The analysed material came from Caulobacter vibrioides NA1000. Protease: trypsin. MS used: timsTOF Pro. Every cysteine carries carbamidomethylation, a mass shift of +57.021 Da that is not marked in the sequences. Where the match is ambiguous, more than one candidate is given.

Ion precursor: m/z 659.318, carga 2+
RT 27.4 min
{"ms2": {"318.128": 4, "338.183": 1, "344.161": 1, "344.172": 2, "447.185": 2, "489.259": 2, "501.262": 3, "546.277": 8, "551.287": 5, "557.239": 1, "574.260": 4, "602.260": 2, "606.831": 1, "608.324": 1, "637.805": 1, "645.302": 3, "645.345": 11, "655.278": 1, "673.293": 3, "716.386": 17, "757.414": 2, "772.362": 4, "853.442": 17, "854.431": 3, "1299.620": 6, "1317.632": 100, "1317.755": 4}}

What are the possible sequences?
TDTFHAVGGAWR (99%)

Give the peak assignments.
- y4, 489.259
- y5, 546.277
- y6, 645.345
- y7, 716.386
- y8, 853.442
- y10 2+, 551.287
- b3, 318.128
- b5, 602.260
- b6, 673.293
- b7, 772.362
- y2-NH3, 344.172
- b4-H2O, 447.185
- b6-H2O, 655.278
- a5, 574.260
- a6, 645.302
- prec, 1317.632

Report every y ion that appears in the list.
y4, y5, y6, y7, y8 and y10.

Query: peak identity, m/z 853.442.
For m/z 853.442, the assignment is y8: the last 8 residues (HAVGGAWR), charge 1+.

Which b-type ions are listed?
b3, b5, b6 and b7.